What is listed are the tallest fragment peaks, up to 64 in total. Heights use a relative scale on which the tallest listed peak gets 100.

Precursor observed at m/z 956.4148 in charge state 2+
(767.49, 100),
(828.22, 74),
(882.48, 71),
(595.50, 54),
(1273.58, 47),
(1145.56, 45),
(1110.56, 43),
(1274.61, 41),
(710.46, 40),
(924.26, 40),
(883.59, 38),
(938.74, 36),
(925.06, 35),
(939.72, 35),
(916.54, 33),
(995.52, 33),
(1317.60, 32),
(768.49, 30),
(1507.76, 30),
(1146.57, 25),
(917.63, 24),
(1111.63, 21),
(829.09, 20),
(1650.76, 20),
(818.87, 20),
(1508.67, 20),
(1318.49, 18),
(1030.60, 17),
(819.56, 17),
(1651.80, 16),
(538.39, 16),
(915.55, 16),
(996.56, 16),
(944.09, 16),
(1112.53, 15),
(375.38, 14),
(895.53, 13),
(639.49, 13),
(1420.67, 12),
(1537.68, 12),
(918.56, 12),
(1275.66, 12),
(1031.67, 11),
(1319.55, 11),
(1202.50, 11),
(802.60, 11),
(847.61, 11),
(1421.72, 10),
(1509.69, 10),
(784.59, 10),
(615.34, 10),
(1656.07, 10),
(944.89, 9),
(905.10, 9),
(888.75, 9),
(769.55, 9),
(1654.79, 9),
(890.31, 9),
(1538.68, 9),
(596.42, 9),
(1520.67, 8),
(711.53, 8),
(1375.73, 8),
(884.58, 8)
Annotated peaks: [(375.38, "y3"), (538.39, "y4"), (595.50, "y5"), (596.42, "y5 iso1"), (639.49, "b5"), (710.46, "y6"), (711.53, "y6 iso1"), (767.49, "y7"), (768.49, "y7 iso1"), (828.22, "y14(2+)"), (882.48, "y8"), (883.59, "y8 iso1"), (995.52, "y9"), (996.56, "y9 iso1"), (1030.60, "b8"), (1031.67, "b8 iso1"), (1110.56, "y10"), (1111.63, "y10 iso1"), (1145.56, "b9"), (1146.57, "b9 iso1"), (1202.50, "b10"), (1273.58, "y11"), (1274.61, "y11 iso1"), (1317.60, "b11"), (1318.49, "b11 iso1"), (1420.67, "y12"), (1421.72, "y12 iso1"), (1507.76, "y13"), (1508.67, "y13 iso1"), (1520.67, "b13-NH3"), (1537.68, "b13"), (1538.68, "b13 iso1"), (1650.76, "b14"), (1651.80, "b14 iso1"), (1654.79, "y14")]
Proposed sequence: WAFSM[Oxidation]YDLDGN[Deamidated]GYISR
Confidence: 0.98
Monoisotopic mass: 1910.8145 Da
Precursor error: +0.3 ppm
Intensity explained: 67%
Bond coverage: 13 of 15
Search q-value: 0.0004
Observed mass: 1910.815 Da

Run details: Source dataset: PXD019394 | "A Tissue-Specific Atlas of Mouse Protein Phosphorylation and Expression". The sample originates from Mus musculus. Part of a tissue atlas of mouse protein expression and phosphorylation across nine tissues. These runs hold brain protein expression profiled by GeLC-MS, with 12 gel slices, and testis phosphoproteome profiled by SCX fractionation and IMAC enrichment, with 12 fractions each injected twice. Sample details: run type: fraction series; material: brain; extract: whole proteome, in-gel tryptic digest; fraction: 11. The peptides result from digestion with trypsin. Fragmentation: CID; instrument: LTQ Orbitrap. MS2 resolution: low (0.5 m/z tolerance).